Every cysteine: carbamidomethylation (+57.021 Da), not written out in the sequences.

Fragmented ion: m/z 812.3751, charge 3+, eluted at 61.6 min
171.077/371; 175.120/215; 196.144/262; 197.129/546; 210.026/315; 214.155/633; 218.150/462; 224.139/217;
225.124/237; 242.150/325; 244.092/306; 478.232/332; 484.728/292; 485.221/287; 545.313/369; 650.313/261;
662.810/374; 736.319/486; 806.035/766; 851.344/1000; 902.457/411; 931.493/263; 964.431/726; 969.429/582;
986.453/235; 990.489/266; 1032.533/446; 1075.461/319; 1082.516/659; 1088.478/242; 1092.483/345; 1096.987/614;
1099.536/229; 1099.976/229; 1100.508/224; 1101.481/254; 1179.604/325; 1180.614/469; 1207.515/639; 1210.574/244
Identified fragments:
ion	m/z
y2 +AK	218.150
y4 +ME	478.232
y6 +EE	736.319
y7 +D	851.344
y8 +L	964.431
y9 +Q	1092.483
y10 +D	1207.515
y18++	1096.987
b2 +QL	242.150
b8	986.453
b9 +L	1099.536
y9-NH3	1075.461
y18-NH3++	1088.478
b2-H2O	224.139
b2-NH3	225.124
b8-NH3	969.429
b8-H2O++	484.728
b8-NH3++	485.221
b9-NH3	1082.516
b10-NH3	1210.574
b11-H2O++	662.810
b18-H2O++	1099.976
a2	214.155
prec-H2O+++	806.035
int. QD	244.092
Hits: {"QLEEERNSLQDQLDEEMEAK via the M+1 peak": 0.90}
Formula: C98H160N28O42S; Organism: Homo sapiens; Residues whose order the peaks leave open: Q1-L2, E3-S8, M17-E18, A19-K20

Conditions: Origin (species): Homo sapiens. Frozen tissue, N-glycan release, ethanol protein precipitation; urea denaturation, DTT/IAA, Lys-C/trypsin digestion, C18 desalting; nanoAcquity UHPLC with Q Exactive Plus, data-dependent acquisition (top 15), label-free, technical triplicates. Sample conditions: material: lung tissue; clinical group: lung adenocarcinoma tumor; method: nanoLC-MS/MS, Q Exactive Plus, data-dependent, label-free. Digestion protease: trypsin. Fragmentation mode: HCD.